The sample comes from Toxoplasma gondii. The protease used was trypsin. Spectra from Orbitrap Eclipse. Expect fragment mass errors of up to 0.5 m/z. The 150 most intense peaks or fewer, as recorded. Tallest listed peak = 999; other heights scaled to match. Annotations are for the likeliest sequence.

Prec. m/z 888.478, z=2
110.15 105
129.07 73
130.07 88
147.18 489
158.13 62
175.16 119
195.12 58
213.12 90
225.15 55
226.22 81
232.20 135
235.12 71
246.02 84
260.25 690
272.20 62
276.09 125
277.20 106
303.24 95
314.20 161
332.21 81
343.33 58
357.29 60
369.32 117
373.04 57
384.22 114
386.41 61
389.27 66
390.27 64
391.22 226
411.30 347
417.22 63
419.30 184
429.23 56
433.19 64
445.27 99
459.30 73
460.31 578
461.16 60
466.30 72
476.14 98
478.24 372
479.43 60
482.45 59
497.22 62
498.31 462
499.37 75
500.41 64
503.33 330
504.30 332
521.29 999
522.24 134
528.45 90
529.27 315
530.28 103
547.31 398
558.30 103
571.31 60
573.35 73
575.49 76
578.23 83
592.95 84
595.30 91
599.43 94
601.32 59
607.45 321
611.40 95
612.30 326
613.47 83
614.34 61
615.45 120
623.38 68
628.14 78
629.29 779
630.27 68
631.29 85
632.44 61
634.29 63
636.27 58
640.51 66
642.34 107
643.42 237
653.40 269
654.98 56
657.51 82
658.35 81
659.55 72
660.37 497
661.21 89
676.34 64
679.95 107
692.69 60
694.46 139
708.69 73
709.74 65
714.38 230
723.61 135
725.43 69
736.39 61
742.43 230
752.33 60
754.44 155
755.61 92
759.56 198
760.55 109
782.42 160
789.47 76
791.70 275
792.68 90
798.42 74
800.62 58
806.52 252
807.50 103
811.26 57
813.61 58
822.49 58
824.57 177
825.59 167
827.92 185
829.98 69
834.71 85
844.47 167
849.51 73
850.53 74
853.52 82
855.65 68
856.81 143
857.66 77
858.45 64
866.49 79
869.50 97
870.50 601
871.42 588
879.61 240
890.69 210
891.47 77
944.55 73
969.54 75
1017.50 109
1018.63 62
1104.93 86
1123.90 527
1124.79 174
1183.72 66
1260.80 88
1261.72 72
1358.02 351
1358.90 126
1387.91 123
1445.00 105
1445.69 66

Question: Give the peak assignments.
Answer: 110.15 [Imm-H]; 175.16 [y1]; 195.12 [b2]; 272.20 [y2]; 314.20 [b3-H2O]; 332.21 [b3]; 369.32 [y3]; 391.22 [a4]; 419.30 [b4]; 498.31 [b5-H2O]; 499.37 [b5-H2O M+1]; 631.29 [y12^2]; 653.40 [b6]; 759.56 [y7]; 760.55 [y7 M+1]; 789.47 [b8-H2O]; 791.70 [y15^2]; 855.65 [y8-NH3]; 879.61 [p-H2O^2]; 1017.50 [b10]; 1018.63 [b10 M+1]; 1123.90 [y11]; 1124.79 [y11 M+1]; 1260.80 [y12]; 1261.72 [y12 M+1]; 1358.02 [y13]; 1358.90 [y13 M+1]; 1445.00 [y14]

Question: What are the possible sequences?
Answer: GHHSPHPGPLPPPVPPR, firm, 99%